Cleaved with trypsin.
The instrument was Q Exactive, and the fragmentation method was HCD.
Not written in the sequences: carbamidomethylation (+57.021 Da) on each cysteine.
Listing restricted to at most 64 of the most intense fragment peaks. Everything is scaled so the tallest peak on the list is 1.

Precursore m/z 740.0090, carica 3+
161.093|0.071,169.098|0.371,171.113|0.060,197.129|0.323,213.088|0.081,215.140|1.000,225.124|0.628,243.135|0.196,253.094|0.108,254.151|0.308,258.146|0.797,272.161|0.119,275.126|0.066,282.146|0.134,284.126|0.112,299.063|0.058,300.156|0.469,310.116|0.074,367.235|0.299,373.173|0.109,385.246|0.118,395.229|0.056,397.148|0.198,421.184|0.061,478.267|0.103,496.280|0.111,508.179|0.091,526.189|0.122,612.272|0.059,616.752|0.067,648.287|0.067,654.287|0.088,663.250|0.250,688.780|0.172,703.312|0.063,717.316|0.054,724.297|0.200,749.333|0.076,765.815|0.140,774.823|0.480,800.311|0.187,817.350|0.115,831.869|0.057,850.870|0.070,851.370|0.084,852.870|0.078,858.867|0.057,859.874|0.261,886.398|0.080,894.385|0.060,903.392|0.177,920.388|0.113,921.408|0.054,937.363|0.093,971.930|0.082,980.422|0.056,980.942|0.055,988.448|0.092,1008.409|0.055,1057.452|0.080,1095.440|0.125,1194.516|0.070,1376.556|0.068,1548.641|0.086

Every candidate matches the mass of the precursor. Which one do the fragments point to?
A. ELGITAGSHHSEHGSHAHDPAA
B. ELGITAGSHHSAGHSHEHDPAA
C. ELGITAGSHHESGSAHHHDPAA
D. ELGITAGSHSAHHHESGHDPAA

Answer: D
b and y ions with a match: 10 for A, 11 for B, 10 for C and 14 for D.

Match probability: 99%
Annotated peaks:
mz,ion
161.093,y2
169.098,PA internal
171.113,LG internal
213.088,DP internal
215.140,a2
225.124,b2-H2O
243.135,b2
253.094,HD internal
258.146,y3
272.161,a3
275.126,y6-H2O^2
282.146,b3-H2O
284.126,DPA internal
300.156,b3
310.116,GHD internal
373.173,y4
385.246,LGIT internal
395.229,b4-H2O
397.148,SGHD internal
421.184,HDPA internal
496.280,b5-H2O
654.287,y7
817.350,y16^2
852.870,y17^2
894.385,y18-H2O^2
903.392,y18^2
920.388,y9
971.930,b19-H2O^2
980.942,b19^2
988.448,y20^2
1057.452,y10
1194.516,y11